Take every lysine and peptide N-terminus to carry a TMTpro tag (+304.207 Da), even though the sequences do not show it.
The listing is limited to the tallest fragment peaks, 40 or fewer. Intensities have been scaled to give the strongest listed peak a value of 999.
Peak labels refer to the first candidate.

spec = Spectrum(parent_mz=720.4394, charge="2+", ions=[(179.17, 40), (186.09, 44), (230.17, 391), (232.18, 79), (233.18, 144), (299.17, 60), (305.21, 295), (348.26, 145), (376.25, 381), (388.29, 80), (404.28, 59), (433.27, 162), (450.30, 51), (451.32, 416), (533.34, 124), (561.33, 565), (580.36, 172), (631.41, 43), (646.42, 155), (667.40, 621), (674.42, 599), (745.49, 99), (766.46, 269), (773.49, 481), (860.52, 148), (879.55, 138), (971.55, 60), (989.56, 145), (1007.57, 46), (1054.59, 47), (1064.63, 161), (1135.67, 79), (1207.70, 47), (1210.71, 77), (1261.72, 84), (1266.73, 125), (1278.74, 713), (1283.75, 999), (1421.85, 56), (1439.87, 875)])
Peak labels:
ion	m/z
GQ internal	186.09
GQL internal	299.17
intact tag	305.21
a1+	348.26
b1+	376.25
b2+	433.27
y1+	451.32
a3+	533.34
b3+	561.33
y2+	580.36
a4+	646.42
y3+	667.40
b4+	674.42
a5+	745.49
y4+	766.46
b5+	773.49
b6+	860.52
y5+	879.55
b7-H2O+	971.55
b7+	989.56
y7+	1064.63
precursor+	1439.87
Top candidate: AGQLVSEK (confidence 0.99)
Chemical formula: C51[13C]14H112N12[15N]4O19
Calculated monoisotopic mass: 1438.8641 Da
Mass error: +0.1 ppm
Matched intensity: 66%
Bonds covered: 7 of 7
Protein: Nebulin-related-anchoring protein (NRAP, Q86VF7)
Taxon: Homo sapiens
Measured neutral mass: 1438.864 Da
Residues whose order the peaks leave open: none

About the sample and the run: The material is from Homo sapiens. The proteins underwent trypsin digestion. Data were collected on Q Exactive HF-X. Fragment peaks have been charge-reduced to 1+ wherever their charge could be determined.